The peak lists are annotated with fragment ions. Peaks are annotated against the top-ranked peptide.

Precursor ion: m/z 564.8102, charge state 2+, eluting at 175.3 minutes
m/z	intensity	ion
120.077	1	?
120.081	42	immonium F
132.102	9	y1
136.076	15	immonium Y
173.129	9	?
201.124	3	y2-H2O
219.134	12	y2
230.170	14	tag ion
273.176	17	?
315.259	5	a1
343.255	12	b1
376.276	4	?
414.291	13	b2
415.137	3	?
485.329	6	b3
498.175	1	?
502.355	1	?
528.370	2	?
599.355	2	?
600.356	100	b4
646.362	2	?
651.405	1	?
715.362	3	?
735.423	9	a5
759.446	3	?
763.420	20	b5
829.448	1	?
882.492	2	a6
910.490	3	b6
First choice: [TMT6plex]-LAADYFSL
Probability: 0.99
PTMs: a TMT 6/10/11-plex tag on the N-terminus
Elemental formula: C51[13C]4H82N9[15N]O15
Mass error: -0.6 ppm
Matched intensity: 84%
Cleavages seen: 7 of 7
Source protein: Leucine-rich repeat-containing protein 14 (LRRC14, Q15048)
Precursor neutral mass: 1127.606 Da
Order not fixed by the main ion series: none

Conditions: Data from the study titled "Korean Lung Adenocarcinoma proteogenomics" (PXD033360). In terms of species, the sample is from Homo sapiens. The sample: material: lung tissue; clinical group: never-smoker lung adenocarcinoma without EGFR or ALK alteration; extract: tryptic peptides, high-pH reversed-phase fraction, global proteome; fraction: 6. enzyme=trypsin. Data were collected with HCD fragmentation on Q Exactive.